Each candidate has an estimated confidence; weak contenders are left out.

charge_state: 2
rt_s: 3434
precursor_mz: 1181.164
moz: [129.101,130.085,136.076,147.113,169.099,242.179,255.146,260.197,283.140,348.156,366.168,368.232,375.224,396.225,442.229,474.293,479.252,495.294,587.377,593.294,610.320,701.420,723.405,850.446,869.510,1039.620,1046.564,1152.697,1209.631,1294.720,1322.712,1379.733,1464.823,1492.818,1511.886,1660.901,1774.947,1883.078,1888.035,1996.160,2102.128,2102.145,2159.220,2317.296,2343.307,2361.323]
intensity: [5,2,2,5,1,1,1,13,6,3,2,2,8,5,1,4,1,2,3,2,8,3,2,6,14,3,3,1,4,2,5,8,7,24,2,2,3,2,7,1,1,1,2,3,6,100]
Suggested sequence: TTYISQRPVYLGLPANLVDLK
How sure: very high, 99%
Not ruled out: nothing close
Formula: C109H177N27O31 | Explained intensity: 94% | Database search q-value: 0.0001 | Order taken from the database: S5-R7, P8-V9, P14-A15
Annotated peaks: 129.101 [y1-H2O], 130.085 [y1-NH3], 136.076 [imm. Y], 147.113 [y1], 169.099 [internal PA], 260.197 [y2], 283.140 [internal PAN], 348.156 [b3-H2O], 366.168 [b3], 375.224 [y3], 396.225 [internal LPAN], 442.229 [internal NLVD], 474.293 [y4], 479.252 [b4], 495.294 [internal PANLV], 587.377 [y5], 610.320 [internal PANLVD], 701.420 [y6], 850.446 [b7], 869.510 [y8], 1039.620 [y10], 1046.564 [b9], 1152.697 [y11], 1209.631 [b10], 1294.720 [a11], 1322.712 [b11], 1379.733 [b12], 1464.823 [a13], 1492.818 [b13], 1511.886 [y14], 1660.901 [b15], 1774.947 [b16], 1883.078 [y17], 1888.035 [b17], 1996.160 [y18], 2102.128 [b19], 2159.220 [y19], 2361.323 [prec]

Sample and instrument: The protease used was trypsin.